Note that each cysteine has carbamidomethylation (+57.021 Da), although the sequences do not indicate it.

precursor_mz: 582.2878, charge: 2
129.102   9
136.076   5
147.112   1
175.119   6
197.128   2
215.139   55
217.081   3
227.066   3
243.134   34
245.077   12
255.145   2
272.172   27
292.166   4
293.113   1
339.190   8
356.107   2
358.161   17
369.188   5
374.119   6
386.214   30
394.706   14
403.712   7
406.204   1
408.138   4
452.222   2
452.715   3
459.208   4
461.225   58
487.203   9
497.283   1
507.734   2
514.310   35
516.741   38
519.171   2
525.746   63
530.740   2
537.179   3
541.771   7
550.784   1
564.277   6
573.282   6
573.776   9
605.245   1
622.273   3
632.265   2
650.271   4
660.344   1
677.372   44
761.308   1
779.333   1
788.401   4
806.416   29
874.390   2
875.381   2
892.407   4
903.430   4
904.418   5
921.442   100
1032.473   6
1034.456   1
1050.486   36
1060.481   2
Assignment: IEDEYKNPR (0.99)
Chemical formula: C50H78N14O18
Mass error: -0.7 ppm
Share of listed intensity explained: 95%
Bond coverage: 8 of 8
Measured neutral mass: 1162.561 Da
Peak labels: 136.08: Imm-Y; 175.12: y1; 215.14: a2; 217.08: int(ED-CO); 227.07: int(ED-H2O); 243.13: b2; 245.08: int(ED); 255.15: y2-NH3; 272.17: y2; 292.17: int(YK); 293.11: int(EY); 339.19: y5 2+; 356.11: int(EDE-H2O); 358.16: b3; 369.19: y3-NH3; 374.12: int(EDE); 386.21: y3; 394.71: y6-H2O 2+; 403.71: y6 2+; 408.14: int(DEY); 452.22: y7-H2O 2+; 452.72: y7-NH3 2+; 459.21: a4; 461.23: y7 2+; 487.20: b4; 497.28: y4-NH3; 514.31: y4; 516.74: y8-H2O 2+; 525.75: y8 2+; 537.18: int(EDEY); 573.28: prec-H2O 2+; 573.78: prec-NH3 2+; 622.27: a5; 650.27: b5; 660.34: y5-NH3; 677.37: y5; 788.40: y6-H2O; 806.42: y6; 874.39: b7-H2O; 875.38: b7-NH3; 892.41: b7; 903.43: y7-H2O; 904.42: y7-NH3; 921.44: y7; 1032.47: y8-H2O; 1050.49: y8

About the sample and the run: Sample details: run type: standard. Spectra were acquired by HCD fragmentation. No biological sample was used; the peptides were synthesised.